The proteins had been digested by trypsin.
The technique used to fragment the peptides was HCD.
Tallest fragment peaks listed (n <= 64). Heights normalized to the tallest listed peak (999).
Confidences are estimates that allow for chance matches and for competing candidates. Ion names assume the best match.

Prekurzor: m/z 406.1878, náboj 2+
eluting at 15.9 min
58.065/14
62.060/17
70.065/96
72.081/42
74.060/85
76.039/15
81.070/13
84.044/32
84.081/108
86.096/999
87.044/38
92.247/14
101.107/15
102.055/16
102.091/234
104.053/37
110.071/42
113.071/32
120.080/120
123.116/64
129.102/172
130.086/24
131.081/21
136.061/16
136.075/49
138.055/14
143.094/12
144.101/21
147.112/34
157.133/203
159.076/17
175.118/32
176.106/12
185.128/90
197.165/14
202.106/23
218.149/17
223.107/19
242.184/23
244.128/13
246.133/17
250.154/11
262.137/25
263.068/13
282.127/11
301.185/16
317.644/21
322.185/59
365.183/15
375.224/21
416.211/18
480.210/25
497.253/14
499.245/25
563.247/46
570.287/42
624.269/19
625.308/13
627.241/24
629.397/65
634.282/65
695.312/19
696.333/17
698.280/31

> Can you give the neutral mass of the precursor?
810.361 Da, which is the difference m/z − 1.00728 multiplied by 2.

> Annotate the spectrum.
147.11 y1+
218.15 y2+
365.18 y3+
480.21 y4+
627.24 y5+
698.28 y6+
185.13 b2+
129.10 y1-H2O+
130.09 y1-NH3+
301.19 y3-CH4SO+
416.21 y4-CH4SO+
563.25 y5-CH4SO+
634.28 y6-CH4SO+
157.13 a2+
263.07 M(ox)D internal
84.08 K-NH3 immonium
86.10 L/I immonium
101.11 K immonium
104.05 M immonium

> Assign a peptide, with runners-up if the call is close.
LAM(ox)DM(ox)AK
Chance of being right: 0.99

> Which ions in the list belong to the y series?
y1, y2, y3, y4, y5 and y6.